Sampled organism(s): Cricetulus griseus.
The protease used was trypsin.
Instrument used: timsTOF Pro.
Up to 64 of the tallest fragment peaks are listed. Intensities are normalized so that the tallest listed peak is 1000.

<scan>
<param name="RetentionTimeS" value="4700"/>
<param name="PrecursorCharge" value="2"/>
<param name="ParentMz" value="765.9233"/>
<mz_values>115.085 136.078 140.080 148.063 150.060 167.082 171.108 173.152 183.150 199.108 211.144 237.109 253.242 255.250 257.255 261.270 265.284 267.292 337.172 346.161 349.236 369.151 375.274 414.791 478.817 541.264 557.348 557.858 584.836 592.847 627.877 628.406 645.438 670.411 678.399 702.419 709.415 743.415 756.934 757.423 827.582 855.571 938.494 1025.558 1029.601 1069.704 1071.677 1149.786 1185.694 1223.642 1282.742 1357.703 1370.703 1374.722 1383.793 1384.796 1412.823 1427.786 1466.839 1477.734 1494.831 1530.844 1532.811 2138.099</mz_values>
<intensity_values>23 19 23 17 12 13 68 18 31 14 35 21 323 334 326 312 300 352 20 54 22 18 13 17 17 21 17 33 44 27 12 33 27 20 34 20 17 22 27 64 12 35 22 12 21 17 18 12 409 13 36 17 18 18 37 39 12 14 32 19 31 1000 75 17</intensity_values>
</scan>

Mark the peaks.
* 148.063 = y1
* 346.161 = y3
* 645.438 = b3
* 855.571 = b5
* 478.817 = b6^2
* 1185.694 = b8
* 1282.742 = b9
* 1383.793 = b10
* 628.406 = b3-NH3
* 584.836 = b8-NH3^2
* 827.582 = a5
* 757.423 = parent-NH3^2
* 1530.844 = parent
* 1384.796 = b10+i

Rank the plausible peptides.
* (+304.21)-RLAPITNDPTE [98%]

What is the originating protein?
Pyruvate kinase (H671_4g13041, A0A098KXC0), residues 614 to 624 (other genes whose proteins hold it: 2).

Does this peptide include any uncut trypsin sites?
Uncut after R1; total 1.

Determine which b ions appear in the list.
b3, b5, b6, b8, b9 and b10.